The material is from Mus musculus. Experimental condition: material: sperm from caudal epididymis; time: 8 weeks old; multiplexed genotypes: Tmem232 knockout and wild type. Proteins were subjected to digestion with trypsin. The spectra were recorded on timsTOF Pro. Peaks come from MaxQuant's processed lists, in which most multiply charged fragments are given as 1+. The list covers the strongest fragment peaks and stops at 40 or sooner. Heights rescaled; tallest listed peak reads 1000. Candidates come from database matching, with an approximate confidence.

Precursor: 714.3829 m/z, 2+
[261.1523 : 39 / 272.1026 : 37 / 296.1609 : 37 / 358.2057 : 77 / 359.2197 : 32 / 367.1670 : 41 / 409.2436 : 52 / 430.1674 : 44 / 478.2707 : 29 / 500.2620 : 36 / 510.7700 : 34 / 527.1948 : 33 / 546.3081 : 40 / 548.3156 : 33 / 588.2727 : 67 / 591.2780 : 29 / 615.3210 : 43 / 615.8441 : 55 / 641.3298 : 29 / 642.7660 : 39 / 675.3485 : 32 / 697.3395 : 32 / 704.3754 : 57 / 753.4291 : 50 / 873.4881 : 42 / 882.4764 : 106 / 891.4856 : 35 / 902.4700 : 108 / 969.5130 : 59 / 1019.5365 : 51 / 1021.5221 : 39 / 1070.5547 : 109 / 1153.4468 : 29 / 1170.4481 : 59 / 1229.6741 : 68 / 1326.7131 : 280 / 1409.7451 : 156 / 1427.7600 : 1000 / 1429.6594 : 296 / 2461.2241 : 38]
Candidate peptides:
* TPPIHEVQPAPNK 0.99
Mods: none | Calculated mass: 1426.7569 Da | Share of listed intensity explained: 63% | Bonds covered: 11 of 12 | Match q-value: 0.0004 | Species: Mus musculus | Precursor neutral mass: 1426.751 Da | Order taken from the database: V7-Q8
Ion assignments:
precursor+ 1427.7600
y12+ 1326.7131
b10+ 1070.5547
b8+ 902.4700
y8+ 882.4764
y3+ 358.2057
y11+ 1229.6741
int(PIHEVQ) 704.3754
b4+ 409.2436
y9+ 1019.5365
y7+ 753.4291
b5+ 546.3081
y2+ 261.1523
b3+ 296.1609
b9++ 500.2620
b6+ 675.3485
b12++ 641.3298